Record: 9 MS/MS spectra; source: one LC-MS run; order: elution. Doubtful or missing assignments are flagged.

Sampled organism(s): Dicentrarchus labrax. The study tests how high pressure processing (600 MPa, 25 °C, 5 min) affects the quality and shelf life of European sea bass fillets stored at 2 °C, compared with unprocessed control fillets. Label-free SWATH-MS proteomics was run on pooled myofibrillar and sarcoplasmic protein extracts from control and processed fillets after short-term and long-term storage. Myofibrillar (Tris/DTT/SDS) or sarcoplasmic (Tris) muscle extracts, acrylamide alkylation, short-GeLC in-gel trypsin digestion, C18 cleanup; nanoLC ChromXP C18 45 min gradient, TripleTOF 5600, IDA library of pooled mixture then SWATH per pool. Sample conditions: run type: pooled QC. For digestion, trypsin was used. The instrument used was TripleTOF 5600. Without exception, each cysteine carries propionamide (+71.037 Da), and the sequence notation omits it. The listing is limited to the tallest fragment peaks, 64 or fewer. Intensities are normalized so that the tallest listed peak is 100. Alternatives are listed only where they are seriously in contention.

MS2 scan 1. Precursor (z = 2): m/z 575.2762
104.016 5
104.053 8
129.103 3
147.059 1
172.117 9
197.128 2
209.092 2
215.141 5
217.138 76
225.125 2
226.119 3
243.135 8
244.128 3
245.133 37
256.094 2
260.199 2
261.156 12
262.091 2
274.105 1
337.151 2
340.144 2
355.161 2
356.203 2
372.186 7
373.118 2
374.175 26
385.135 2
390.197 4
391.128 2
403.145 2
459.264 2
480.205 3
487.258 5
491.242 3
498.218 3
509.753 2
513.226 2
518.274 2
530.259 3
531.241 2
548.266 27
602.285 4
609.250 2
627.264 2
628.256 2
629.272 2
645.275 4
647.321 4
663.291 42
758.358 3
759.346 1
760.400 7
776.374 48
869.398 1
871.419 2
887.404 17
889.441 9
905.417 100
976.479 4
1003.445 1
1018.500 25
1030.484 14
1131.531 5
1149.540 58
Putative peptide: MIENGSLEEK, 70% / something else, 30%
Fragment annotation:
y4	518.274
y7	776.374
y8	905.417
y9	1018.500
y9++	509.753
b2	245.133
b3	374.175
b9	1003.445
y1-H2O	129.103
y7-H2O	758.358
y7-NH3	759.346
y8-H2O	887.404
a2	217.138
prec	1149.540
int IE-H2O	225.125
int IE	243.135
int NGSL	372.186
imm. M	104.053

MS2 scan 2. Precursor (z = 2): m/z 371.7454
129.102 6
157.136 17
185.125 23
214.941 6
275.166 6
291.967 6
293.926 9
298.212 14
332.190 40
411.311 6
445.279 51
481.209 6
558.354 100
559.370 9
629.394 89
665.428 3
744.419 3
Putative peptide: IALLANK, 85% / something else, 15%
Modified residues: none | Mass error: +1.8 ppm
Fragment annotation:
y3	332.190
y4	445.279
y5	558.354
y6	629.394
b2	185.125
b3	298.212
y1-H2O	129.102
a2	157.136

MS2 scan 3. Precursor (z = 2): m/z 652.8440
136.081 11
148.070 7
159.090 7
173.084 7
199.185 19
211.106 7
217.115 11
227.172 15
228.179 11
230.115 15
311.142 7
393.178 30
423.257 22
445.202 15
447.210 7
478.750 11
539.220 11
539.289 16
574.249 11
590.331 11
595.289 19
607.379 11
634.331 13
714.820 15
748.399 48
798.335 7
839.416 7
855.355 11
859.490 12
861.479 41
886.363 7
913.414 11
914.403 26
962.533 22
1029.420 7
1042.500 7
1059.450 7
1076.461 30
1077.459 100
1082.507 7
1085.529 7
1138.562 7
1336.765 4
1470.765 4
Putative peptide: DNITISATSNIR, 85% / something else, 15%
Modified residues: none | Mass error: +0.2 ppm | Protein's organism: Dicentrarchus labrax
Fragment annotation:
y5	590.331
y7	748.399
y8	861.479
y9	962.533
b5-H2O	539.289

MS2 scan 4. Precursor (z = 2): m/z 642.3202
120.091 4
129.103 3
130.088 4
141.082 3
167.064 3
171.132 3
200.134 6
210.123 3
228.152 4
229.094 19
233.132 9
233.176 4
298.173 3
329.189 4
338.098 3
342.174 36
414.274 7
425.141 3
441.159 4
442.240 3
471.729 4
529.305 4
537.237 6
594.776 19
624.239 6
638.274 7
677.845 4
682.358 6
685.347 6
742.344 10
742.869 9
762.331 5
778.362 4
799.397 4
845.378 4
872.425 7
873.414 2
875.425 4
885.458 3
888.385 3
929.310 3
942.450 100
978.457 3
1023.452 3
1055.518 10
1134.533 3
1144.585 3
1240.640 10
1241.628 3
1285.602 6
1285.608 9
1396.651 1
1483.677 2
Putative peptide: no confident match

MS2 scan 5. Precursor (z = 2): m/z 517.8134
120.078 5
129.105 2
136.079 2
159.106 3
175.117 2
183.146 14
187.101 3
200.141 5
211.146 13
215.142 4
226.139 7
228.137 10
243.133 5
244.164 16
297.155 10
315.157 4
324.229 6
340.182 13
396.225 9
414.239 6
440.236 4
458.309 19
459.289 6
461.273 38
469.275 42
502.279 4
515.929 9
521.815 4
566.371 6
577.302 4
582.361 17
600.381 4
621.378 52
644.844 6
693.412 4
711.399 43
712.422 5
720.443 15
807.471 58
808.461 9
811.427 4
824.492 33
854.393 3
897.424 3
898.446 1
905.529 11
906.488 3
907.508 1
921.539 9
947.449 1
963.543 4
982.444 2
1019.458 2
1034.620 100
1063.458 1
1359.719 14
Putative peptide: LPIEIPQPK, 90%
Modified residues: none | Mass error: -4.8 ppm | Protein's organism: Dicentrarchus labrax
Fragment annotation:
y2	244.164
y4	469.275
y5	582.361
y6	711.399
y7	824.492
y8	921.539
y8++	461.273
b2	211.146
b3	324.229
y7-NH3	807.471
a2	183.146
prec	1034.620
int IE	243.133

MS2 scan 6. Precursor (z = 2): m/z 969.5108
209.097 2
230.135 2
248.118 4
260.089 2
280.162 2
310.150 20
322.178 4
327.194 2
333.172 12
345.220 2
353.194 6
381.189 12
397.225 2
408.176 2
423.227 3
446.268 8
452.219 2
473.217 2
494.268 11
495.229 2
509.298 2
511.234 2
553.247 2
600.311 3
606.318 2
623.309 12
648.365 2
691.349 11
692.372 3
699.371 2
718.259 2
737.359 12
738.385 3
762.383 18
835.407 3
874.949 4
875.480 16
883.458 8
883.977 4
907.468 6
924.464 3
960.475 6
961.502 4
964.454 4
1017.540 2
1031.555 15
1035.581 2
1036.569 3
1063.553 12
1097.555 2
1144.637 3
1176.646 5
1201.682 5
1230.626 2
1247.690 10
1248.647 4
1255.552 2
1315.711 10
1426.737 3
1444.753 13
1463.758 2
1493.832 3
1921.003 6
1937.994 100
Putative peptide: unassigned

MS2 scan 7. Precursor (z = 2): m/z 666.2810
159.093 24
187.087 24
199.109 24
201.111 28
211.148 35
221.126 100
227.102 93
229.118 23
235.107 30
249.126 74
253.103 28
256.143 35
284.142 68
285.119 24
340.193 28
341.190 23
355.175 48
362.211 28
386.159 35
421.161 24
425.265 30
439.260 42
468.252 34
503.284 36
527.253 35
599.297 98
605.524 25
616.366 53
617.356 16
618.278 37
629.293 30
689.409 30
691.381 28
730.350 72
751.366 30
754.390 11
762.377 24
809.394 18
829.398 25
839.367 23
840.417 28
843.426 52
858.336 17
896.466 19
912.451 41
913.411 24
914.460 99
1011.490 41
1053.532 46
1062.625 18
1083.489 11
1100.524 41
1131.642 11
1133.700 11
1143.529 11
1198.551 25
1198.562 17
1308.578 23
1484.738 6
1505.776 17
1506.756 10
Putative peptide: unassigned

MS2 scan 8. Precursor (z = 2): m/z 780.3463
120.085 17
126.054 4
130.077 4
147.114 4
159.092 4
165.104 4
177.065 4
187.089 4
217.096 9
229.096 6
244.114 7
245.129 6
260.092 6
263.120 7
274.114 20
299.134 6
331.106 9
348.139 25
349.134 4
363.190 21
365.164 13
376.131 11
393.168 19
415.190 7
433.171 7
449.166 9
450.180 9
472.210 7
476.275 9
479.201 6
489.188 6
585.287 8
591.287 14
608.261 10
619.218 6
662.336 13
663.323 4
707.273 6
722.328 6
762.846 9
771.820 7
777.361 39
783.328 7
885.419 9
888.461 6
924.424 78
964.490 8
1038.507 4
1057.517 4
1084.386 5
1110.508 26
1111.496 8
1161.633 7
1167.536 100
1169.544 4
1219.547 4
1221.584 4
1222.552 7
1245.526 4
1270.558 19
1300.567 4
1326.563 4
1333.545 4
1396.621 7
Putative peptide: not identified

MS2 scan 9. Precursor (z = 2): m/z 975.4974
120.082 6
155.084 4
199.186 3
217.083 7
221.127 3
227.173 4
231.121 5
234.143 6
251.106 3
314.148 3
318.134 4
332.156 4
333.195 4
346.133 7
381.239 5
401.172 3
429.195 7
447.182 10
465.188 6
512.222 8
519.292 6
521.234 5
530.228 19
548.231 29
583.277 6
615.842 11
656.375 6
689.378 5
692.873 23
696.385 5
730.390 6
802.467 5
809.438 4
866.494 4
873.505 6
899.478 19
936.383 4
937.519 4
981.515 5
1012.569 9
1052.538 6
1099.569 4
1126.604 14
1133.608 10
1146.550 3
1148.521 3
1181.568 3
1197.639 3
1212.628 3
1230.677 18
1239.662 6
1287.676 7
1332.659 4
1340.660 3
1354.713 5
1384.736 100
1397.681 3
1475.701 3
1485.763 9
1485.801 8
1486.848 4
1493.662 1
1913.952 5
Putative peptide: unassigned